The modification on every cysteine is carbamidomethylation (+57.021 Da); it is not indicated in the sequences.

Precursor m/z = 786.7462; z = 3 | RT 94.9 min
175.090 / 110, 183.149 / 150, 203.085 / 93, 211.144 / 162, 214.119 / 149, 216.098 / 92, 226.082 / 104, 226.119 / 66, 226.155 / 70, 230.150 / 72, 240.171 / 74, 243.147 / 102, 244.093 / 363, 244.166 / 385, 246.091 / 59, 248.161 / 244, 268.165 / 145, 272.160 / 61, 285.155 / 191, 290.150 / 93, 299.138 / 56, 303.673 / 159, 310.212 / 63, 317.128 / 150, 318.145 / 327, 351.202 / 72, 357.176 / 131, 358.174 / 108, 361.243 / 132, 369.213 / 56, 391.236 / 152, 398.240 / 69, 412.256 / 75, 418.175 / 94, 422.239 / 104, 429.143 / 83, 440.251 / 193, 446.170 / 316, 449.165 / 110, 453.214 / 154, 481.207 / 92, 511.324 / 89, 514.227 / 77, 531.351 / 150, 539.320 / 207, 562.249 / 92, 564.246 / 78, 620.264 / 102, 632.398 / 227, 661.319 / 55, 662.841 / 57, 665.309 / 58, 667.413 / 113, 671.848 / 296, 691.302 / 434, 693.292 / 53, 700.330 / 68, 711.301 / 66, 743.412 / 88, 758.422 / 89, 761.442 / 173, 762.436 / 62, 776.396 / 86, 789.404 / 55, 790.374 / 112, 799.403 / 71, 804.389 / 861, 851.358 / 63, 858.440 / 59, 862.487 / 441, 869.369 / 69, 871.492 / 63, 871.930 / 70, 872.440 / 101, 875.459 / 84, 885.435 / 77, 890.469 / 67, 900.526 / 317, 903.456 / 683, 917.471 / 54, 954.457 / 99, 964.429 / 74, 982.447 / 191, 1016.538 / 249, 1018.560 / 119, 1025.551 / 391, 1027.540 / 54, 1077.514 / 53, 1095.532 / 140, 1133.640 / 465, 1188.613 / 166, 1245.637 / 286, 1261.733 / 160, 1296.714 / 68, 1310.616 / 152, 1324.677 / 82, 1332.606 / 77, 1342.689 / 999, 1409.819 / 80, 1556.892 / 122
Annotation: 248.161 y2; 361.243 y3; 531.351 y5; 632.398 y6; 761.442 y7; 862.487 y8; 1025.551 y9; 1188.613 y10; 1245.637 y11; 1342.689 y12; 671.848 y12²⁺; 243.147 b2; 358.174 b3; 620.264 b5; 691.302 b6; 804.389 b7; 903.456 b8; 1016.538 b9; 799.403 b14²⁺; 230.150 y2-H2O; 1324.677 y12-H2O; 662.841 y12-H2O²⁺; 226.119 b2-NH3; 776.396 a7; 875.459 a8; 183.149 internal IP-CO; 211.144 internal IP; 268.165 internal IPG; 272.160 internal TGL; 310.212 internal VIP; 318.145 internal PGY; 449.165 internal DFDA; 481.207 internal PGYY; 711.301 internal PGYYTE
Likeliest peptide: NKDFDAIVIPGYYTETGLITK
P(correct): 99%
PTMs: none
Elemental formula: C109H168N24O34
Monoisotopic mass: 2357.2155 Da
Mass error: +0.5 ppm
Species: Streptococcus mutans
Probably co-isolated: AMNEIPGITAVKPQAGLYIFPK (3+), giving 203.085 b2; 244.166 y2; 317.128 b3; 391.236 y3; 446.170 b4; 1133.640 y10; 1261.733 y11

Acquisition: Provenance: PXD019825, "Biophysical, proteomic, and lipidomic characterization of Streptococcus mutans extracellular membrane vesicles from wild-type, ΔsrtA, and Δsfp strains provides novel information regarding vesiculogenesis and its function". In terms of species, the sample is from Streptococcus mutans serotype C. Experimental condition: material: cytoplasmic membrane; medium: Terleckyj defined medium; genotype: wild type. Peptides were generated by digestion with trypsin. The experiment used Q Exactive HF as its mass spectrometer.